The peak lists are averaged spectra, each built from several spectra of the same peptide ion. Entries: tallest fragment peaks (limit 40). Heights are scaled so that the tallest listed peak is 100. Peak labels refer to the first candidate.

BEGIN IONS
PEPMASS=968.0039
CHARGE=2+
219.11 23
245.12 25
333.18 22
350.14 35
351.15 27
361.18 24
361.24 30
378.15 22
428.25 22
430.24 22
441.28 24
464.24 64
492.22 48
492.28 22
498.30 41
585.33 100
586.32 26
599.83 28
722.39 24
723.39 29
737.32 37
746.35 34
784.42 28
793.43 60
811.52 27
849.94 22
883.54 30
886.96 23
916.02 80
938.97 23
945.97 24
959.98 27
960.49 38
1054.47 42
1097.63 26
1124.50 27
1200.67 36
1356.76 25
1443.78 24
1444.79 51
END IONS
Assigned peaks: {"361.24": "y3", "498.30": "y4", "585.33": "y5", "811.52": "y7", "492.28": "y9 2+", "1097.63": "y10", "599.83": "y11 2+", "1356.76": "y13", "1443.78": "y14", "722.39": "y14 2+", "793.43": "y16 2+", "219.11": "b2", "350.14": "b3", "492.22": "b5", "737.32": "b8", "1124.50": "b12", "784.42": "y16-H2O 2+", "849.94": "y17-H2O 2+", "464.24": "a5", "586.32": "y5 iso1"}
Assignment: AFMAASGTTNTAIISHLTK (99%)
Theoretical neutral mass: 1933.9931 Da
Explained intensity: 53%
Bonds covered: 11 of 18

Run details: Derived from Zea mays. How were the ions fragmented? By CID.